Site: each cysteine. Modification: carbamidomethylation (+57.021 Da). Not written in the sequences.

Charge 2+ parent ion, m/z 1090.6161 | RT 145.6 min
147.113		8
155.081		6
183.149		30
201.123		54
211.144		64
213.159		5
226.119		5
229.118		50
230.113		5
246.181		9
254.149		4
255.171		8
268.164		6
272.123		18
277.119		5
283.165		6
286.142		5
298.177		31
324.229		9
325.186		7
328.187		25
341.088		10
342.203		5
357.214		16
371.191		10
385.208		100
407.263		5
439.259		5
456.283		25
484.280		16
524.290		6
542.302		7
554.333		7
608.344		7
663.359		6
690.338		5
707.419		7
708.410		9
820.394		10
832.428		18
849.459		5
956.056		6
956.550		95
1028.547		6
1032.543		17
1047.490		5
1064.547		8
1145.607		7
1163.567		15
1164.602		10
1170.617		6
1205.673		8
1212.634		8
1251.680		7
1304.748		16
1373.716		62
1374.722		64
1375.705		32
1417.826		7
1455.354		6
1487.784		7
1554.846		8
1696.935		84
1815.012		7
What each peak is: 147.113 [y1 +K]; 407.263 [y3 +FL]; 554.333 [y4 +F]; 832.428 [y6 +YD]; 1032.543 [y8 +TV]; 1163.567 [y9 +M]; 1373.716 [y11 +PL]; 1696.935 [y14 +PII]; 229.118 [b2 +DI]; 328.187 [b3 +V]; 385.208 [b4 +G]; 484.280 [b5 +V]; 201.123 [a2]; 357.214 [a4]; 456.283 [a5]; 183.149 [int(PI-CO)]; 211.144 [int(PI)]; 213.159 [int(IV)]; 254.149 [int(GVP)]; 324.229 [int(PII)]; 542.302 [int(PLMTV)]; 1374.722 [y11 M+1]
Sequence: DIVGVPIIPLMTVYDFFLK 90%
Modifications: none
Calculated mass: 2179.2003 Da
Cleavages seen: 11 of 18
Protein: Pyruvate dehydrogenase E1 component (B9G79_16325, A0A1Z3NC53)
Position in protein: 573-591
Taxon: Bdellovibrio bacteriovorus

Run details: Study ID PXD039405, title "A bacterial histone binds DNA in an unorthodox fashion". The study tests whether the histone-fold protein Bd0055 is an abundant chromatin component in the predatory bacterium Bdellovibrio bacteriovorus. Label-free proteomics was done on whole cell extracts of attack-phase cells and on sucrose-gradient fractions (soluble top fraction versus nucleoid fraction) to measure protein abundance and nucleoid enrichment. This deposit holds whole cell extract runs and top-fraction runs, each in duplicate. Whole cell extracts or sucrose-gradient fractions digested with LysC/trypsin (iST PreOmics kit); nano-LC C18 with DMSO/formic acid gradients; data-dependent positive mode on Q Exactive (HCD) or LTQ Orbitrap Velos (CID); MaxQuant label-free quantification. Sample conditions: organism: Bdellovibrio bacteriovorus; material: cells; extract: whole cell extract; method: Q Exactive, HCD, 120 min gradient. Proteins were digested with trypsin. These are HCD spectra.